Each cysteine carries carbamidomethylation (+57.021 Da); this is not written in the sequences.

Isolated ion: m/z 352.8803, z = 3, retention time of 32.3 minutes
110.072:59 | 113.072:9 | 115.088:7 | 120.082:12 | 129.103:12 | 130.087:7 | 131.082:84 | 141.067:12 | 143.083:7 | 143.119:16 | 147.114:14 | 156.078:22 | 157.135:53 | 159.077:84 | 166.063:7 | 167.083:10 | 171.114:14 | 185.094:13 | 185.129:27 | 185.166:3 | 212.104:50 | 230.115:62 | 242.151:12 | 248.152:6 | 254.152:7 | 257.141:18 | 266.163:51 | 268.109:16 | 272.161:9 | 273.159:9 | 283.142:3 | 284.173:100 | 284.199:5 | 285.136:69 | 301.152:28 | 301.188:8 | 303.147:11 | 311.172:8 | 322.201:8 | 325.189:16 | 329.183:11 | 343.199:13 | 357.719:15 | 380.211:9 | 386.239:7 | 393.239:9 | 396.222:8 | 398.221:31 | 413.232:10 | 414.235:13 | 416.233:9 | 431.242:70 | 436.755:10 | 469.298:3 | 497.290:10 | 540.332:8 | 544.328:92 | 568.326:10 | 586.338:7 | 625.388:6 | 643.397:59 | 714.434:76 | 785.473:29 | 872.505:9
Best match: LASAAVLFHK, probability 0.99
Mods: none
Molecular formula: C50H81N13O12
Theoretical neutral mass: 1055.6128 Da
Error: +6.0 ppm
Cleavages seen: 8 of 9
Source protein: Phenazine biosynthesis-like domain-containing protein (PBLD, P30039)
Neutral mass: 1055.619 Da
Annotation:
284.173 y(2)
544.328 y(4)
131.082 internal-AS-28
159.077 internal-AS
714.434 y(6)
431.242 y(3)
285.136 internal-FH
230.115 internal-ASA
110.072 H immonium
643.397 y(5)
157.135 a(2)
266.163 y(2)-18
212.104 internal-ASA-18
398.221 internal-LFH
785.473 y(7)
301.152 internal-ASAA
185.129 b(2)
257.141 internal-FH-28
325.189 b(4)-18
143.119 internal-AV-28
357.719 y(6)^2
171.114 internal-AV
147.114 y(1)
414.235 b(5)
343.199 b(4)
129.103 y(1)-18
120.082 F immonium
141.067 internal-AS-18
242.151 internal-AAV
329.183 internal-SAAV
413.232 y(3)-18
497.290 internal-VLFH
436.755 y(8)^2
393.239 y(7)^2
872.505 y(8)
272.161 b(3)
322.201 y(5)^2
396.222 b(5)-18
143.083 internal-AA
254.152 b(3)-18
115.088 internal-AA-28
386.239 a(5)
130.087 y(1)-17
284.199 internal-AVL

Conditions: The sample was taken from Homo sapiens. Fragment ions were generated by HCD.